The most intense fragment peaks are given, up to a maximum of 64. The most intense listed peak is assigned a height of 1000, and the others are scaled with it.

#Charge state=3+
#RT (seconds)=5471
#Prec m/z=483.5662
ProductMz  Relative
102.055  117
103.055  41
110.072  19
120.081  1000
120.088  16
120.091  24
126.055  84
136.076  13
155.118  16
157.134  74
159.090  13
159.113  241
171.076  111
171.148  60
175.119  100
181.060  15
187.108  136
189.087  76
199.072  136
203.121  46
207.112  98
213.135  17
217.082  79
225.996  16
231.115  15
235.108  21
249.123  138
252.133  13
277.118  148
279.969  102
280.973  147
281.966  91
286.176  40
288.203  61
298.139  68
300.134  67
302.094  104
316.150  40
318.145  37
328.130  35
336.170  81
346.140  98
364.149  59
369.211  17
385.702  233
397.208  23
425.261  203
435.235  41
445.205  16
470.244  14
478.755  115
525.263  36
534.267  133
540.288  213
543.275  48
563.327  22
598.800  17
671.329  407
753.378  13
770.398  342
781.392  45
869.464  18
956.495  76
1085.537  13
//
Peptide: ESFESVVMDHLR
Est. probability: 0.99
Alternatives: -
PTMs: none
Calculated monoisotopic mass: 1447.6766 Da
Intensity explained: 79%
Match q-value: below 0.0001
Measured neutral mass: 1447.677 Da
Labelled peaks: {"175.119": "y_1", "288.203": "y_2", "425.261": "y_3", "213.135": "y_3²⁺", "540.288": "y_4", "671.329": "y_5", "336.170": "y_5²⁺", "770.398": "y_6", "385.702": "y_6²⁺", "869.464": "y_7", "435.235": "y_7²⁺", "956.495": "y_8", "478.755": "y_8²⁺", "1085.537": "y_9", "543.275": "y_9²⁺", "217.082": "b_2", "364.149": "b_3", "753.378": "y_6-NH3", "470.244": "y_8-NH3²⁺", "534.267": "y_9-H2O²⁺", "199.072": "b_2-H2O", "346.140": "b_3-H2O", "102.055": "a_1", "189.087": "a_2", "159.113": "int(SV-CO)", "187.108": "int(SV)", "203.121": "int(VM-CO)", "207.112": "int(SF-CO)", "231.115": "int(VM)", "235.108": "int(SF)", "249.123": "int(FE-CO)", "277.118": "int(FE)", "286.176": "int(SVV)", "298.139": "int(ESV-H2O)", "316.150": "int(ESV)", "110.072": "imm H", "120.081": "imm F"}

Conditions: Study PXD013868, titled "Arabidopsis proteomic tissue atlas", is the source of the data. In terms of species, the sample is from Arabidopsis thaliana. Conditions of this sample: strain: Columbia-0; genotype: wild type. The digest was prepared with trypsin. Instrument: Q Exactive HF, HCD.